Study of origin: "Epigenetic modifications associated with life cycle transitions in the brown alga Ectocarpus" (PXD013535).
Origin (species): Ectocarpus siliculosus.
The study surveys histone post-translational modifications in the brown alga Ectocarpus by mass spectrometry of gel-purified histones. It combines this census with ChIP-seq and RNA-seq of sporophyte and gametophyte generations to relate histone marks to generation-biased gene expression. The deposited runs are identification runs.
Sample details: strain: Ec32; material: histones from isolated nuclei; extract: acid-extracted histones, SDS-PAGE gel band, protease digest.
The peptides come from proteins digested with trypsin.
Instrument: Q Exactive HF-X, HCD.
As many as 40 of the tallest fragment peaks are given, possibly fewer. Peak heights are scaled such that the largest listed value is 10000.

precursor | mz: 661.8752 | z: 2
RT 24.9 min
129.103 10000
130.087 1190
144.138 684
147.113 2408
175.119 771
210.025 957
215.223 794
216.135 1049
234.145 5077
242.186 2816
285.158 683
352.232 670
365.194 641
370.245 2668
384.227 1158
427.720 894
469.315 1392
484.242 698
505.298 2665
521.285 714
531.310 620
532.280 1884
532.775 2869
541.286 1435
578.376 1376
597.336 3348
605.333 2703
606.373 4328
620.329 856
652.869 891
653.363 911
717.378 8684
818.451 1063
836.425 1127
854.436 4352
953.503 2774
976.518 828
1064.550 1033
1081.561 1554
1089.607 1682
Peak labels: y1 = 147.11; y2 = 234.15; y5 = 505.30; y6 = 620.33; y7 = 717.38; y8 = 854.44; y8^2 = 427.72; y9 = 953.50; y10 = 1081.56; y10^2 = 541.29; y11^2 = 605.33; b2 = 242.19; b3 = 370.25; b4 = 469.32; b5 = 606.37; b7 = 818.45; b9 = 976.52; b10 = 1089.61; y1-H2O = 129.10; y1-NH3 = 130.09; y2-H2O = 216.14; y8-H2O = 836.43; y10-H2O^2 = 532.28; y10-NH3^2 = 532.78; b3-H2O = 352.23; a5 = 578.38; precursor-H2O^2 = 652.87; precursor-NH3^2 = 653.36; internal QVH = 365.19; internal PDTGI = 484.24
Sequence: LKQVHPDTGISK [99%]
Modified residues: none | Matched intensity: 87% | Cleavages seen: 10 of 11 | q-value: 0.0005 | Organism: Ectocarpus siliculosus | Residues whose order the peaks leave open: T8-G9